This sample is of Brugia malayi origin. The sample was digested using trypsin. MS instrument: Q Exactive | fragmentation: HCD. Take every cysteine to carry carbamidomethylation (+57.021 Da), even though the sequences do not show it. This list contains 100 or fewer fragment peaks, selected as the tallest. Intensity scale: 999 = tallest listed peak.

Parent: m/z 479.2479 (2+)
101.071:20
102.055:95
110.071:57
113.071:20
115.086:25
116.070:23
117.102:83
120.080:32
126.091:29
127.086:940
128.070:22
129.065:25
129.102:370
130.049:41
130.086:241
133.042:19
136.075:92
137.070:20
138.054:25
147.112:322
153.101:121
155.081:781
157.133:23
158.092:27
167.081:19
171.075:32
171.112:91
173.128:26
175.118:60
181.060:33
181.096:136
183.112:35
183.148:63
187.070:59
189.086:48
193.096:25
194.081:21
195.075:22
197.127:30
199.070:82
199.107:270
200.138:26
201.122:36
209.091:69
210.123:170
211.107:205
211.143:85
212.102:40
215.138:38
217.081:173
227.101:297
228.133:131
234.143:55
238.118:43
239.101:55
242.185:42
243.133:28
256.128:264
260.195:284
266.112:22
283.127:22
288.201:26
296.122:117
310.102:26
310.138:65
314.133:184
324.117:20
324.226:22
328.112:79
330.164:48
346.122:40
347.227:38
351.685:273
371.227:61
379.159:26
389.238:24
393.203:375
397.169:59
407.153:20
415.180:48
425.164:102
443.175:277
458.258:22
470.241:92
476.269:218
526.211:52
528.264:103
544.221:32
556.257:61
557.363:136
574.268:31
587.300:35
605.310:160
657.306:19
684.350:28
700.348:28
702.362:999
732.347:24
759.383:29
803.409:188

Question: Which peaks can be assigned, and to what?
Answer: [(147.112, "y1 +K"), (260.195, "y2 +L"), (389.238, "y3 +E"), (476.269, "y4 +S"), (605.310, "y5 +E"), (702.362, "y6 +P"), (351.685, "y6^2+"), (803.409, "y7 +T"), (155.081, "b2 +GP"), (256.128, "b3 +T"), (129.102, "y1-18"), (130.086, "y1-17"), (242.185, "y2-18"), (371.227, "y3-18"), (458.258, "y4-18"), (587.300, "y5-18"), (684.350, "y6-18"), (393.203, "y7-18^2+"), (137.070, "b2-18"), (238.118, "b3-18"), (127.086, "a2"), (228.133, "a3"), (470.241, "prec-18^2+"), (171.112, "internal PT-28"), (181.096, "internal PT-18"), (189.086, "internal ES-28"), (199.070, "internal ES-18"), (199.107, "internal PT"), (209.091, "internal PE-18"), (215.138, "internal EL-28"), (217.081, "internal ES"), (227.101, "internal PE"), (243.133, "internal EL"), (296.122, "internal PES-18"), (314.133, "internal PES"), (328.112, "internal ESE-18"), (330.164, "internal SEL"), (346.122, "internal ESE"), (415.180, "internal TPES"), (443.175, "internal PESE"), (556.257, "internal PESEL"), (102.055, "immonium E")]

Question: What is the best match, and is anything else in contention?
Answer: GPTPESELK (prob. 99%)

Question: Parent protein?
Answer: BMA-DPY-10 (bma-dpy-10, A0A1I9GDD2), residues 238 to 246.

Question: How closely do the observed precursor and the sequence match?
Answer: Taking 479.2480 as the calculated m/z, the error equals -0.2 ppm.

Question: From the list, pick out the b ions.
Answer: b2 and b3.

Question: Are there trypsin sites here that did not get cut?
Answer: Zero.